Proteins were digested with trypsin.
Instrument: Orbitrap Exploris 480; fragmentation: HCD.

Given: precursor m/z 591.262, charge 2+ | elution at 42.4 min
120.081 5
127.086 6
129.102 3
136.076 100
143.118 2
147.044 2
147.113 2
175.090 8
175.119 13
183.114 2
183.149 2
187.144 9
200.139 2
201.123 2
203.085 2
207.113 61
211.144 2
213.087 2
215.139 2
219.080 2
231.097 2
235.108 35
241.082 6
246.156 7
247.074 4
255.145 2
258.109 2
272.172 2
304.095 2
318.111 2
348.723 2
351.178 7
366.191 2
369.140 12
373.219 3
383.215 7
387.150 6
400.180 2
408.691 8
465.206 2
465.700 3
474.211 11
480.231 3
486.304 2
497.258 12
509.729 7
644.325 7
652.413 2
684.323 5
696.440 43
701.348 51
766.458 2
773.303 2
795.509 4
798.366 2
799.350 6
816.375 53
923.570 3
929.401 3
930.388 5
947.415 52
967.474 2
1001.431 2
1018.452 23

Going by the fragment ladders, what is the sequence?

The precursor at m/z 591.262 with charge 2+ has a neutral mass of 1180.509 Da.

The y series goes from the C-terminus, and its starting value is water plus a proton (19.018):
y1 175.119: +156.101 = R
y2 246.156: +71.037 = A
y3 383.215: +137.059 = H
y4 497.258: +114.043 = N
y5 644.325: +147.067 = F
y6 701.348: +57.023 = G
y7 816.375: +115.027 = D
y8 947.415: +131.040 = M
y9 1018.452: +71.037 = A
The whole peptide (MH+) lies 163.06 above the last y ion, matching Y

Matched to YAMDGFNHAR, 1180.508 Da calc.

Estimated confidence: 0.99
Peak labels: 120.08 [immonium F]; 136.08 [immonium Y]; 175.09 [int AM-CO]; 175.12 [y1]; 203.09 [int AM]; 207.11 [a2]; 219.08 [int MD-CO]; 235.11 [b2]; 246.16 [y2]; 247.07 [int MD]; 304.10 [int MDG]; 318.11 [int AMD]; 351.18 [y6²⁺]; 366.19 [y3-NH3]; 383.22 [y3]; 400.18 [y7-NH3²⁺]; 408.69 [y7²⁺]; 465.21 [y8-H2O²⁺]; 465.70 [y8-NH3²⁺]; 474.21 [y8²⁺]; 480.23 [y4-NH3]; 497.26 [y4]; 509.73 [y9²⁺]; 644.33 [y5]; 684.32 [y6-NH3]; 701.35 [y6]; 798.37 [y7-H2O]; 799.35 [y7-NH3]; 816.38 [y7]; 929.40 [y8-H2O]; 930.39 [y8-NH3]; 947.42 [y8]; 1001.43 [y9-NH3]; 1018.45 [y9]